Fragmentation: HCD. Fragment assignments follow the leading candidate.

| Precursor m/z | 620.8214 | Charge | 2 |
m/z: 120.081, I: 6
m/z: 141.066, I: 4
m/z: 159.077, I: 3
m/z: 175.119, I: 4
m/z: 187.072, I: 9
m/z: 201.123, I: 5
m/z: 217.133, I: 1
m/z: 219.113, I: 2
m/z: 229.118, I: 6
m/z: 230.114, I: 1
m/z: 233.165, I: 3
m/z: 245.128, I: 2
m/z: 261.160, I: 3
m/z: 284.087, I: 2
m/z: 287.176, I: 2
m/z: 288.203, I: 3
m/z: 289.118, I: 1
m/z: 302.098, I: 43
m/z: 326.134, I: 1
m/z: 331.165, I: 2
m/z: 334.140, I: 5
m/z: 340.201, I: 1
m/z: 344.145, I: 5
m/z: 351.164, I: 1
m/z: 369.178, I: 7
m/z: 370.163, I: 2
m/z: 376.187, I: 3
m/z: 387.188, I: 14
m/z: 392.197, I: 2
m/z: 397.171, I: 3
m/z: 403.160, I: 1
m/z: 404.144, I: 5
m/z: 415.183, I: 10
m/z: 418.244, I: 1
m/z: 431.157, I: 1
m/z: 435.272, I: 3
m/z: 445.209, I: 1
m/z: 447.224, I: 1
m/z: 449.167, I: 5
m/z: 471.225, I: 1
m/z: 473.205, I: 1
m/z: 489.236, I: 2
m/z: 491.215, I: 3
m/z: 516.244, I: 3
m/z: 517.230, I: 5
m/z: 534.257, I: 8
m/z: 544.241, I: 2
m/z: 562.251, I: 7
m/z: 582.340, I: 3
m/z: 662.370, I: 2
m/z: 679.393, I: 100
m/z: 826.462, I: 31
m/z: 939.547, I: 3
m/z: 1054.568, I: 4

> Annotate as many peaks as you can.
175.119 → y1
288.203 → y2
435.272 → y3
582.340 → y4
679.393 → y5
340.201 → y5 2+
826.462 → y6
939.547 → y7
1054.568 → y8
187.072 → b2
302.098 → b3
415.183 → b4
562.251 → b5
418.244 → y3-NH3
662.370 → y5-NH3
284.087 → b3-H2O
397.171 → b4-H2O
544.241 → b5-H2O
159.077 → a2
387.188 → a4
534.257 → a5
201.123 → internal DL-CO
217.133 → internal FP-CO
229.118 → internal DL
233.165 → internal LF-CO
245.128 → internal FP
261.160 → internal LF
344.145 → internal DDL
376.187 → internal DLF
392.197 → internal FPF
491.215 → internal DDLF
120.081 → F immonium

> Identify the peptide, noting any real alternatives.
ADDLFPFFLR, very high, 99%

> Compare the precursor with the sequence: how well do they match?
The calculated value is m/z 620.8217, and the resulting error is -0.5 ppm.

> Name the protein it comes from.
ATP-dependent RNA helicase SUPV3L1, mitochondrial (SUPV3L1, Q8IYB8), residues 155 to 164.

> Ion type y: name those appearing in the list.
y1, y2, y3, y4, y5, y6, y7 and y8.

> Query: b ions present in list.
b2, b3, b4 and b5.